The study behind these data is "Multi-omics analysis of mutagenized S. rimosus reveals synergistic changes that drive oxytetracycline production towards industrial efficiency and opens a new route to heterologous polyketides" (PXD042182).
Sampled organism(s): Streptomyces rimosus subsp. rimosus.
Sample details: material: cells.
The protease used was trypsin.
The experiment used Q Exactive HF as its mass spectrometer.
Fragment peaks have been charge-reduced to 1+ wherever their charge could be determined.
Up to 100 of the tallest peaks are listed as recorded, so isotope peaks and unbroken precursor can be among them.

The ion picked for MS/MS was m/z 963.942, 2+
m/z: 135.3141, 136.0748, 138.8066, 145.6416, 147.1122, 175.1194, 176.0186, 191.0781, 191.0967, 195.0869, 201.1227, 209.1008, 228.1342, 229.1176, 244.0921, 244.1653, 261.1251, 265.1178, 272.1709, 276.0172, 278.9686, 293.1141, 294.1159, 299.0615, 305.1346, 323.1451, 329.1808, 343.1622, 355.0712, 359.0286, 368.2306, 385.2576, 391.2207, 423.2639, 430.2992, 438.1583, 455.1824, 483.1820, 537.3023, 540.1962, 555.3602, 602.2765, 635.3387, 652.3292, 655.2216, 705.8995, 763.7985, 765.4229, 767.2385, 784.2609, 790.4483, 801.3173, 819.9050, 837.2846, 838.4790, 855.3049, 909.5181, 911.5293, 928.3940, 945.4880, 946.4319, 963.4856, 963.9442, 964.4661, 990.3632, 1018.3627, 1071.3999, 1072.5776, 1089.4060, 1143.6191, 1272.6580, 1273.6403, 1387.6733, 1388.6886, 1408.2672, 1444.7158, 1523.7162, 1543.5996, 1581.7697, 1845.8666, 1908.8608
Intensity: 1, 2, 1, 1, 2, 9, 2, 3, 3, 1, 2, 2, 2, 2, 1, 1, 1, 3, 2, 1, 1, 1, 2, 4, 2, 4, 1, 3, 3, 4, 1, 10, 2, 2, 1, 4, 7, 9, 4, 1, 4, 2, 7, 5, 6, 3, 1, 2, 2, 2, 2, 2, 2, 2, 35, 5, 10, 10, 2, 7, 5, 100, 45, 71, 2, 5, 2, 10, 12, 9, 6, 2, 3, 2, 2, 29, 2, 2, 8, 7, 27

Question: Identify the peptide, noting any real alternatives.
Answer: C(+57.02)GAGHGDEAYAPGEGIPLR [high, 99%]

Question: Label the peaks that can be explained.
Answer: prec++ = 963.9442, y8 = 838.4790, y14 = 1444.7158, b11 = 1089.4060, y10 = 1072.5776, y3 = 385.2576, y9 = 909.5181, b5 = 483.1820, y11 = 1143.6191, y1 = 175.1194, y15 = 1581.7697, a5 = 455.1824, b7 = 655.2216, y12 = 1272.6580, b10 = 1018.3627, b9 = 855.3049, int. GAGH = 323.1451, y5 = 555.3602, y13 = 1387.6733, immonium Y = 136.0748, b8 = 784.2609, y13 isotope = 1388.6886, y16++ = 819.9050, b11-H2O = 1071.3999, b9-H2O = 837.2846, y3-NH3 = 368.2306, b6 = 540.1962, int. GEG = 244.0921, int. GH = 195.0869